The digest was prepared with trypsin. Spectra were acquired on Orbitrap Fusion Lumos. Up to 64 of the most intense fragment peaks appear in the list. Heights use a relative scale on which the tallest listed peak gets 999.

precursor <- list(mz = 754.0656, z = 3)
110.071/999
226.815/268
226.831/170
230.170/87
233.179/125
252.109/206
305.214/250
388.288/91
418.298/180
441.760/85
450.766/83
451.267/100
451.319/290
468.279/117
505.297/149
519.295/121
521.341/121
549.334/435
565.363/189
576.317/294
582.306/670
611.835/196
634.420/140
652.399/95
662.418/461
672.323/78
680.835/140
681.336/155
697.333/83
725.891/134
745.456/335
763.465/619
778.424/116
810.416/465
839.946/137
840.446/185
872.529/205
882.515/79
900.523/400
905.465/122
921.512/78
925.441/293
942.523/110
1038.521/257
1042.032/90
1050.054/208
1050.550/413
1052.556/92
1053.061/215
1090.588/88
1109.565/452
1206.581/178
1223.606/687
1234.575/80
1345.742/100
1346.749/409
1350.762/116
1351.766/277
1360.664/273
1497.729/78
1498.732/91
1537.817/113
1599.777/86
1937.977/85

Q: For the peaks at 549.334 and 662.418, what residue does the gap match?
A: Taking the difference yields 113.084, in agreement with leucine or isoleucine (L/I), residue mass 113.084.

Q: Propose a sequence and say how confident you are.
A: (tmtpro)-PFITHHNALDLDMYLR (high, 99%)

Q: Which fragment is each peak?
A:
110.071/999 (immonium H)
226.815/268 (?)
226.831/170 (?)
230.170/87 (?)
233.179/125 (?)
252.109/206 (int(HN))
305.214/250 (cleaved tag)
388.288/91 (?)
418.298/180 (?)
441.760/85 (b5-H2O++)
450.766/83 (b5++)
451.267/100 (y3)
451.319/290 (?)
468.279/117 (?)
505.297/149 (?)
519.295/121 (b6++)
521.341/121 (a2)
549.334/435 (b2)
565.363/189 (?)
576.317/294 (b7++)
582.306/670 (y4)
611.835/196 (b8++)
634.420/140 (a3)
652.399/95 (?)
662.418/461 (b3)
672.323/78 (y11-NH3++)
680.835/140 (y11++)
681.336/155 (y11++ 13C)
697.333/83 (y5)
725.891/134 (b10++)
745.456/335 (b4-H2O)
763.465/619 (b4)
778.424/116 (?)
810.416/465 (y6)
839.946/137 (b12++)
840.446/185 (b12++ 13C)
872.529/205 (a5)
882.515/79 (b5-H2O)
900.523/400 (b5)
905.465/122 (b13++)
921.512/78 (?)
925.441/293 (y7)
942.523/110 (?)
1038.521/257 (y8)
1042.032/90 (?)
1050.054/208 (?)
1050.550/413 (?)
1052.556/92 (?)
1053.061/215 (?)
1090.588/88 (?)
1109.565/452 (y9)
1206.581/178 (y10-NH3)
1223.606/687 (y10)
1234.575/80 (?)
1345.742/100 (?)
1346.749/409 (?)
1350.762/116 (?)
1351.766/277 (?)
1360.664/273 (y11)
1497.729/78 (y12)
1498.732/91 (y12 13C)
1537.817/113 (?)
1599.777/86 (?)
1937.977/85 (?)

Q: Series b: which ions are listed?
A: b2, b3, b4, b5, b6, b7, b8, b10, b12 and b13.